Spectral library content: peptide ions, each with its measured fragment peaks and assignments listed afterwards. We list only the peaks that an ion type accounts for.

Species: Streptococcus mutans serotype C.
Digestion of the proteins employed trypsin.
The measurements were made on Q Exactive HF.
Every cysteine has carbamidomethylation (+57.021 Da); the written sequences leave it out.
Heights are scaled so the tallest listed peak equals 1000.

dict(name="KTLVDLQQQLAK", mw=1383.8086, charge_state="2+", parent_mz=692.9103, msms=[(101.071, 124, "immonium Q"), (129.102, 1000, "y1-H2O"), (147.113, 155, "y1"), (218.150, 155, "y2"), (828.494, 145, "y7"), (943.520, 549, "y8"), (1042.582, 439, "y9"), (1155.662, 439, "y10"), (1256.704, 112, "y11")])
Match confidence: 99%